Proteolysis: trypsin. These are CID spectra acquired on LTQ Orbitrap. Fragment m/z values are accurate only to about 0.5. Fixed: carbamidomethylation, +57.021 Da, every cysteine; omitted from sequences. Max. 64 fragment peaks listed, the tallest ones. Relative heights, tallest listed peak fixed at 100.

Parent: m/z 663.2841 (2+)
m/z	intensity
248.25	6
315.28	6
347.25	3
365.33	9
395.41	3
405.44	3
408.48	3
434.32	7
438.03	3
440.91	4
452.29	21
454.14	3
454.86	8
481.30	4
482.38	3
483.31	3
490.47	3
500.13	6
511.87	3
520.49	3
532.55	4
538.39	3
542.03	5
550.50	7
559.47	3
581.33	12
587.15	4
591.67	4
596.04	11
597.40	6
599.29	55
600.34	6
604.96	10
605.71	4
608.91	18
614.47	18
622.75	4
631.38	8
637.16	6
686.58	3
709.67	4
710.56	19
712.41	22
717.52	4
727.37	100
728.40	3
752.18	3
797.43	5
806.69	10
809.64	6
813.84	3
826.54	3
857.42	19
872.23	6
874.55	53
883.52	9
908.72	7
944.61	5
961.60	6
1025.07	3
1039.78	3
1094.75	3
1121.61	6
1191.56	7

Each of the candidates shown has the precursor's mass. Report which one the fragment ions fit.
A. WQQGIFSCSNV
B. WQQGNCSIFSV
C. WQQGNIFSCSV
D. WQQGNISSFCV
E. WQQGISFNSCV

Pick C, WQQGNIFSCSV. Matched b and y ions per candidate: 5 for A, 7 for B, 13 for C, 9 for D and 6 for E.

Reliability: 0.99
Assignments:
mz,ion
315.28,b2
347.25,y3-H2O
365.33,y3
434.32,y4-H2O
452.29,y4
581.33,y5-H2O
597.40,b5-NH3
599.29,y5
600.34,y5 iso1
614.47,b5
710.56,b6-NH3
712.41,y6
727.37,b6
728.40,b6 iso1
826.54,y7
857.42,b7-NH3
874.55,b7
883.52,y8
944.61,b8-NH3
961.60,b8
1191.56,b10-NH3